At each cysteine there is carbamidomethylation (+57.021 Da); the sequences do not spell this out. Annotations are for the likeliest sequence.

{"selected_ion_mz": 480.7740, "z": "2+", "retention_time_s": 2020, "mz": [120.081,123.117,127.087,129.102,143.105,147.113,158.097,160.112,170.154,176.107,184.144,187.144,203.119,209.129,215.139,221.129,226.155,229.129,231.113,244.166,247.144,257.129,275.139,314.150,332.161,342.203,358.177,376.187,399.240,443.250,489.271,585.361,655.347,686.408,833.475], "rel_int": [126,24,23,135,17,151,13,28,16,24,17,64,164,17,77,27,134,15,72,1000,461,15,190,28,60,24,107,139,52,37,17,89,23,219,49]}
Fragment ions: immonium F at 120.081, y(1)-H2O at 129.102, y(1) at 147.113, TL-CO internal at 187.144, TL internal at 215.139, y(2)-H2O at 226.155, y(2) at 244.166, a(2) at 247.144, b(2)-H2O at 257.129, b(2) at 275.139, LLD internal at 342.203, b(3)-H2O at 358.177, b(3) at 376.187, TLLD internal at 443.250, b(4) at 489.271, y(5) at 585.361, y(6) at 686.408, y(7) at 833.475
Match: (+26)-TFTLLDPK (probable, 90%)
Error: +0.7 ppm | Source protein: N-acetylmuramoyl-L-alanine amidase (PGLYRP2, Q96PD5) | Position in protein: 257-264 | Species: Homo sapiens

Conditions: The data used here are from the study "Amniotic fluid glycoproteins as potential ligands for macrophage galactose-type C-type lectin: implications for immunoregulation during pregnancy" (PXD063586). The biological source of the sample is Homo sapiens. Recorded for this sample: material: amniotic fluid. Proteins were subjected to digestion with trypsin. MS/MS acquired on Orbitrap Exploris 480.